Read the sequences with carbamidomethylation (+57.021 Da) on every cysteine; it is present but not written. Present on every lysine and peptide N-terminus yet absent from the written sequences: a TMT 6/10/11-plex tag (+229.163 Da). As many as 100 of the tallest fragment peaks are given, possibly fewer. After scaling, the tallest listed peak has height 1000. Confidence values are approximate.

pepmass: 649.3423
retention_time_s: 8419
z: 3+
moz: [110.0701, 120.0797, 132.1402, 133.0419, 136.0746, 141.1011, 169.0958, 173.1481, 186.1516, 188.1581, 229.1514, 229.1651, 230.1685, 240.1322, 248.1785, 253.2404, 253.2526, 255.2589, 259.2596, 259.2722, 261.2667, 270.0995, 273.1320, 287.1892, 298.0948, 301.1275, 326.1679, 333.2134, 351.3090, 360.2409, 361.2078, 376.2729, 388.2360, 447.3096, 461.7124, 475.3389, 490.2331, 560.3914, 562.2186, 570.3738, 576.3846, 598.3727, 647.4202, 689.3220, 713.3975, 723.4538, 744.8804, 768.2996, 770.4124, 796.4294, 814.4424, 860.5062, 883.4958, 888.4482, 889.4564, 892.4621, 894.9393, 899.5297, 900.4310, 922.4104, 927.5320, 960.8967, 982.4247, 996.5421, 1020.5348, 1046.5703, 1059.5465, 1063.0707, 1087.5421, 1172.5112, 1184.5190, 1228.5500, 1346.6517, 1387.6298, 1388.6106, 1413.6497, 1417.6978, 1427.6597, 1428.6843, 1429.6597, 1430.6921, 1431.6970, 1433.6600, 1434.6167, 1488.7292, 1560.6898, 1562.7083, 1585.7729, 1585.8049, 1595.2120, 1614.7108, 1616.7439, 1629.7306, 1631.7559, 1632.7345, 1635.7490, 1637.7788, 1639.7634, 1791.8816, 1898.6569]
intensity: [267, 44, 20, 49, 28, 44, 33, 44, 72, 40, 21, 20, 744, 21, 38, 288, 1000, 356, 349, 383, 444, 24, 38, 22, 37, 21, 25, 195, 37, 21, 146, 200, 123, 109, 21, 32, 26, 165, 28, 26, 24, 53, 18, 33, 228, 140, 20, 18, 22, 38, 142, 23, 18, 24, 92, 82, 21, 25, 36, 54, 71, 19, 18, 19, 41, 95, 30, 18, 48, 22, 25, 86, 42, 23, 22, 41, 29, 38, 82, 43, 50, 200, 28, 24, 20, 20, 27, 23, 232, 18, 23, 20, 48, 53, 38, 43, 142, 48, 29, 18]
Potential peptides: {"MPAAGAGDMFVATVK plus a sodium ion in place of a proton (+21.982 Da), site not determined": "about even"}
Annotation: imm F at 120.0797 | tag ion at 230.1685 | a1 at 333.2134 | b1 at 361.2078 | y1 at 376.2729 | y2 at 475.3389 | y3 at 576.3846 | y4 at 647.4202 | y13^2 at 744.8804 | b8 at 922.4104 | y14 at 1585.8049

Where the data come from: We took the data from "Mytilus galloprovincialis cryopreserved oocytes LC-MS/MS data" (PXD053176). The material is from Mytilus galloprovincialis. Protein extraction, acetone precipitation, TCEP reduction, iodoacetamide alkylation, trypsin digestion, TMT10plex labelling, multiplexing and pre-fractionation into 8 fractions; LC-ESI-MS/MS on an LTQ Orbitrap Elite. Experimental condition: material: oocytes; multiplexed conditions: seawater control, DMSO 1.5 M, ethylene glycol 1.5 M, each cryoprotectant with flash freezing or monitored slow freezing; fraction: 7. Digested with trypsin. The measurements were made on LTQ Orbitrap Elite.